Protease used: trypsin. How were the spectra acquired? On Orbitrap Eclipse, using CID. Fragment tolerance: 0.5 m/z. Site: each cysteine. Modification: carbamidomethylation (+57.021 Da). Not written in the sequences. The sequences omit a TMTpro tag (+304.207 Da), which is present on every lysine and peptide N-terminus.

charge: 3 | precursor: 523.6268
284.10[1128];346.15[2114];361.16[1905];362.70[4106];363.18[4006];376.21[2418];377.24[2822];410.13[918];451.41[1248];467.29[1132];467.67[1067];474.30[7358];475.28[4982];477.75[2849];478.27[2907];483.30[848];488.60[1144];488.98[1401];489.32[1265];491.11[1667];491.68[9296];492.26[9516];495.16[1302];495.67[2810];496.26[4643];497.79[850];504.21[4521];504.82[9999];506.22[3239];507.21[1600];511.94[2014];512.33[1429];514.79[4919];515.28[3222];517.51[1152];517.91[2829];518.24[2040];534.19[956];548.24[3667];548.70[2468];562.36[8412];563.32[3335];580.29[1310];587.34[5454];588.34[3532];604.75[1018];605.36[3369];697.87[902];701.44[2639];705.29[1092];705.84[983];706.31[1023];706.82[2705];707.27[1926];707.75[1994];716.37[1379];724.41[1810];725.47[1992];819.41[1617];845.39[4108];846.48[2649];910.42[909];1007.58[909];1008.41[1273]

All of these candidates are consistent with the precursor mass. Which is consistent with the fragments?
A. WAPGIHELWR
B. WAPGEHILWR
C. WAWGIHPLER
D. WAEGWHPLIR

Choose B, WAPGEHILWR. Matching b and y ions: 12 for A, 16 for B, 6 for C and 5 for D.

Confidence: firm, 99%
Annotated peaks: {"y2": 361.16, "y5^2+": 362.70, "y3": 474.30, "b6^2+": 491.68, "y8^2+": 504.21, "precursor-H2O^3+": 517.91, "b7^2+": 548.24, "b2": 562.36, "b2 isotope": 563.32, "y4": 587.34, "b9^2+": 697.87, "b4": 716.37, "y5": 724.41, "b5": 845.39, "b5 isotope": 846.48, "y7": 910.42, "y8": 1007.58}